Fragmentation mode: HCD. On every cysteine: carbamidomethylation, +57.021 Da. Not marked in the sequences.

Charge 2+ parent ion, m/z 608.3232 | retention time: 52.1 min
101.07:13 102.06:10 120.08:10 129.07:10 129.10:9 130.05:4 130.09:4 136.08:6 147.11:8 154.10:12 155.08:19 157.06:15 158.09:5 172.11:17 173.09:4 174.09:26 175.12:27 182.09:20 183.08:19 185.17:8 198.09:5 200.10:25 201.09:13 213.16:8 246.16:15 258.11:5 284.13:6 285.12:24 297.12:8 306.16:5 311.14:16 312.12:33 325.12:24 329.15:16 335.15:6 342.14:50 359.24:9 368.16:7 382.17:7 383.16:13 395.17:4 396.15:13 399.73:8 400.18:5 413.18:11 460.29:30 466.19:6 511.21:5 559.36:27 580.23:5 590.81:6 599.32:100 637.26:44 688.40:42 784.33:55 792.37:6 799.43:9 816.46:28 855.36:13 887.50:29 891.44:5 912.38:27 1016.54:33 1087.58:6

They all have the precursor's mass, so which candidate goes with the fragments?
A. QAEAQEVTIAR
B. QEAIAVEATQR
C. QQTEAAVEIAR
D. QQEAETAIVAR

Best fit: A
Matched b and y ions by option: 13 for A, 5 for B, 4 for C and 3 for D.

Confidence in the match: very high, 99%
Peak identities: 175.12 = y1+, 246.16 = y2+, 359.24 = y3+, 460.29 = y4+, 559.36 = y5+, 688.40 = y6+, 816.46 = y7+, 887.50 = y8+, 1016.54 = y9+, 1087.58 = y10+, 200.10 = b2+, 329.15 = b3+, 400.18 = b4+, 158.09 = y1-NH3+, 799.43 = y7-NH3+, 399.73 = y7-H2O++, 182.09 = b2-H2O+, 183.08 = b2-NH3+, 311.14 = b3-H2O+, 312.12 = b3-NH3+, 382.17 = b4-H2O+, 383.16 = b4-NH3+, 511.21 = b5-NH3+, 101.07 = a1+, 172.11 = a2+, 599.32 = precursor-H2O++, 173.09 = internal AE-CO, 201.09 = internal AE, 258.11 = internal QE, 102.06 = E immonium